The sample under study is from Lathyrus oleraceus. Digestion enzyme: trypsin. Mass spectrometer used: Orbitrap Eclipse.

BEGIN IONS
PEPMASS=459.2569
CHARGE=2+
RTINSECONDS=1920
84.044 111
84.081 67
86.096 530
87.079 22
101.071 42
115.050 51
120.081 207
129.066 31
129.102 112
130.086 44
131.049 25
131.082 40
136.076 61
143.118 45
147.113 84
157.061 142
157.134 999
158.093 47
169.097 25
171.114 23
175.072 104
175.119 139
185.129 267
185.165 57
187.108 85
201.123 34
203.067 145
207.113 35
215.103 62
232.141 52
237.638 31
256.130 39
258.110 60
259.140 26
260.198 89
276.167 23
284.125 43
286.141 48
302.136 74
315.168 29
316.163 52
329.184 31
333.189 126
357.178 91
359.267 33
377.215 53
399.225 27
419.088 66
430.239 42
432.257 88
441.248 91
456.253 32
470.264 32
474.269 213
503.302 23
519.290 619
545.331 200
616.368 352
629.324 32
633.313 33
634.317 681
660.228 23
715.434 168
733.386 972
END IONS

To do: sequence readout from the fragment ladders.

Precursor record: m/z 459.2569 | charge 2+ | neutral mass 916.499 Da.

y ladder, starting at 19.018 for water plus a proton, read from the C-terminus:
y1 175.119: +156.101 = R
y2 232.141: +57.022 = G
y3 333.189: +101.048 = T
y4 432.257: +99.068 = V
y5 519.290: +87.033 = S
y6 634.317: +115.027 = D
y7 733.386: +99.069 = V
The last y ion falls 184.12 short of MH+, which corresponds to a mass that would fit A + L/I

b ladder, starting at 1.007 for a proton, read from the N-terminus:
b2 185.129: +184.122 = a mass that would fit A + L/I
b4 399.225: +214.096 = a mass that would fit D + V

These steps get as far as [184.122]VDSVTGR, leaving the gaps open.

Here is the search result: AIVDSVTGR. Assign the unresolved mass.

Gap 184.122 -> AI (184.121)
Peptide mass: 916.498 Da (calculated).

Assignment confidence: 0.99
Marked peaks: 86.096 is imm L/I | 157.134 is a2 | 158.093 is y1-NH3 | 169.097 is internal SV-H2O | 175.119 is y1 | 185.129 is b2 | 187.108 is internal SV | 201.123 is internal VT | 215.103 is internal VD | 232.141 is y2 | 316.163 is y3-NH3 | 333.189 is y3 | 399.225 is b4 | 432.257 is y4 | 519.290 is y5 | 634.317 is y6 | 733.386 is y7
Further peaks fit a co-eluting peptide: SDVAGEVLK/2 at m/z 459.25, with 147.113 is y1 | 203.067 is b2 | 260.198 is y2 | 302.136 is b3 | 359.267 is y3 | 545.331 is y5 | 616.368 is y6 | 715.434 is y7